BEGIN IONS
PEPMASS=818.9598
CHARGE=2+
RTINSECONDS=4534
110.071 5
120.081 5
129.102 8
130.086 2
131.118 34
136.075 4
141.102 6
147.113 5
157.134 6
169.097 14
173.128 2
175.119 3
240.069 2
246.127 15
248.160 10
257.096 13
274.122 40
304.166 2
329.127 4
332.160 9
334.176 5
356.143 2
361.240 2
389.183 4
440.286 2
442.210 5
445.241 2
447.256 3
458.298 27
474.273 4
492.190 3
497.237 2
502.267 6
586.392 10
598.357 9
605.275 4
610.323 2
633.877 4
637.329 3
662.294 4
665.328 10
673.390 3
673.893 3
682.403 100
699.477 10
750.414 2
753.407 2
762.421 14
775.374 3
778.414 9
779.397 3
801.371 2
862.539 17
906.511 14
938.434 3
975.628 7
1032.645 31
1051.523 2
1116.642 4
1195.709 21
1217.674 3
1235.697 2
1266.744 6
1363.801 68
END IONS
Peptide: LC[Carbamidomethyl]PAYGLYLKPITK
Confidence: near certain, 99%
Alternative assignments: nothing close
PTMs: carbamidomethylation on C2 | Elemental formula: C78H125N17O19S | Monoisotopic mass: 1635.9058 Da | Precursor mass error: -0.5 ppm | Share of listed intensity explained: 80% | Bonds covered: 13 of 13 | Protein: A-kinase anchor protein 17A (AKAP17A, Q02040) | Organism: Homo sapiens | Neutral mass: 1635.905 Da | Termini: one end was not made by the enzyme | Residues the ladder does not order: none
Fragment ions: y1 at 147.113, y2 at 248.160, y3 at 361.240, y4 at 458.298, y5 at 586.392, y6 at 699.477, y7 at 862.539, y8 at 975.628, y9 at 1032.645, y10 at 1195.709, y10++ at 598.357, y11 at 1266.744, y11++ at 633.877, y12 at 1363.801, y12++ at 682.403, y13++ at 762.421, b2 at 274.122, b4 at 442.210, b5 at 605.275, b6 at 662.294, b7 at 775.374, b8 at 938.434, b9 at 1051.523, y1-H2O at 129.102, y1-NH3 at 130.086, y4-H2O at 440.286, y12-H2O++ at 673.390, y12-NH3++ at 673.893, y13-H2O++ at 753.407, a2 at 246.127, int(PA-CO) at 141.102, int(PA) at 169.097, int(C[Carbamidomethyl]PA) at 329.127, int(PAY) at 332.160, int(YGL) at 334.176, int(PAYG) at 389.183, int(C[Carbamidomethyl]PAY) at 492.190, int(YGLY) at 497.237, int(PAYGL) at 502.267, int(PAYGLY) at 665.328, Imm-Y at 136.075

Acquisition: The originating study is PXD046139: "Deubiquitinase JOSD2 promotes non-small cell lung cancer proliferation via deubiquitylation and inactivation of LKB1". The analysed material came from Homo sapiens. Sample conditions: material: cell lysate affinity pull-down. The proteins underwent trypsin digestion. The peptide ions were fragmented by HCD; the mass spectrometer was Q Exactive Plus.